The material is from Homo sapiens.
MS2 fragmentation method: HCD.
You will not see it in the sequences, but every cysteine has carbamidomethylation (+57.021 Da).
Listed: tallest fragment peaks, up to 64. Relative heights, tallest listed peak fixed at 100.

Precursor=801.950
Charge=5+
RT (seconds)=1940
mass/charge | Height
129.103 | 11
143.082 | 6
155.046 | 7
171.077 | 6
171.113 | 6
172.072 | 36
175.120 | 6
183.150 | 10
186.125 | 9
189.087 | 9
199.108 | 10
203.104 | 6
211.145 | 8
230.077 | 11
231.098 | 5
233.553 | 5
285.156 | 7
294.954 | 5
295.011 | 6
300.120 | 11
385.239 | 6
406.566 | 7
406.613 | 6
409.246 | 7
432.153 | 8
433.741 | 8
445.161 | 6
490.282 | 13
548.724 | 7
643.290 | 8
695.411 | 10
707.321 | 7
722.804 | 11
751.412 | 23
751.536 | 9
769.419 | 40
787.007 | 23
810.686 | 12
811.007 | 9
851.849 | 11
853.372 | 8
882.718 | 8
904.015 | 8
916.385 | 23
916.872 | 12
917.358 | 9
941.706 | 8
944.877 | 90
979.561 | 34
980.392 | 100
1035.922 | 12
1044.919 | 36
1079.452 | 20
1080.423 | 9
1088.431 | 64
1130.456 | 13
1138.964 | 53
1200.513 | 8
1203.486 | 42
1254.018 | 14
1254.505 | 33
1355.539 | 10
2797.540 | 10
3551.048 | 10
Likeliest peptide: DVEKTPTPLMANDSTETSEAGEEEEDHEGDSENKER [90%]
Modifications: none
Monoisotopic mass: 4004.6825 Da
Explained intensity: 53%
Protein: Synaptic vesicle membrane protein VAT-1 homolog-like (VAT1L, Q9HCJ6)
Measured neutral mass: 4004.714 Da
Order not shown by the fragments: D1-A11, N12-S14, G21-E22, E25-D26, H27-E35
Marked peaks: y17++ at 980.392 | y16++ at 944.877 | y19++ at 1088.431 | y20++ at 1138.964 | y21++ at 1203.486 | y18++ at 1044.919 | y22++ at 1254.018 | y20-NH3++ at 1130.456 | y18-H2O++ at 1035.922 | y12++ at 722.804 | y14++ at 851.849 | internal ND at 230.077 | internal TP at 199.108 | internal PL-CO at 183.150 | internal ST at 189.087 | y10 at 1200.513 | internal PL at 211.145 | y25+++ at 941.706 | internal PTPL at 409.246 | internal ST-H2O at 171.077 | internal TE-CO at 203.104 | y1 at 175.120 | internal GEEE at 445.161 | internal TP-CO at 171.113 | internal TE at 231.098